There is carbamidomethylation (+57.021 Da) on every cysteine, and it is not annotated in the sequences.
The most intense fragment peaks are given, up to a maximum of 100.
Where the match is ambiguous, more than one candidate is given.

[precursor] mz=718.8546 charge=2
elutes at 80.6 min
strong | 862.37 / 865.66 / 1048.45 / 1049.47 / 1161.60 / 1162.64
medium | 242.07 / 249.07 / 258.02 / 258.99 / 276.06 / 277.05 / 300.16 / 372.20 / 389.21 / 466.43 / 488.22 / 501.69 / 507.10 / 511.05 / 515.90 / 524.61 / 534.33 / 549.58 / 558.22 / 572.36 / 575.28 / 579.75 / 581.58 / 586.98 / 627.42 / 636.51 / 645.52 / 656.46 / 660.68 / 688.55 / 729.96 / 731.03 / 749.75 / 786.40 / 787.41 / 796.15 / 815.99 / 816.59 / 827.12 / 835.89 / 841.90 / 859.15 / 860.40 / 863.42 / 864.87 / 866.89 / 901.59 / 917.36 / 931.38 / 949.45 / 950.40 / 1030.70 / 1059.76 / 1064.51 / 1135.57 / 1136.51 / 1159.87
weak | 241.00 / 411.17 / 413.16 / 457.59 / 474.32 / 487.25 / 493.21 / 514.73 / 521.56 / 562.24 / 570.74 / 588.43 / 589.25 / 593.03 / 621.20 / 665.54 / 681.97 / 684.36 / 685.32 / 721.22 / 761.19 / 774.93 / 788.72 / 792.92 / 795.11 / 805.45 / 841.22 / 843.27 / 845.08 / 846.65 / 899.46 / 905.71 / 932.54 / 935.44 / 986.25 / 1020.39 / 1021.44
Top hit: FDRDSQLSVLQE
Chance of being right: 0.99
PTMs: none
Molecular formula: C61H97N17O23
Monoisotopic mass: 1435.6943 Da
Error: +0.2 ppm
From protein: RNA polymerase II degradation factor 1 (def1, O43024)
Protein's organism: Schizosaccharomyces pombe
Measured neutral mass: 1435.695 Da
Order not shown by the fragments: F1-D4, Q6-L7, Q11-E12
Marked peaks:
276.06 y2
372.20 y3-NH3
389.21 y3
488.22 y4
534.33 b4
575.28 y5
621.20 b5
636.51 y11-H2O^2 or b11-H2O^2
645.52 y11^2 or b11^2
816.59 y7
862.37 b7
863.42 b7 M+1
931.38 b8-H2O
949.45 b8
950.40 b8 M+1
1048.45 b9
1049.47 b9 M+1
1161.60 b10
1162.64 b10 M+1

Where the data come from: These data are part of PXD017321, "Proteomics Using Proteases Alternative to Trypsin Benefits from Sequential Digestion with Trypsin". Material from Schizosaccharomyces pombe OY26 was analysed. Sample conditions: strain: oy26; material: whole cell lysate; extract: in-gel digest with GluC. Protease used: Glu-C. Which instrument and fragmentation? LTQ Orbitrap Elite and CID. MS2 resolution: low (0.5 m/z tolerance).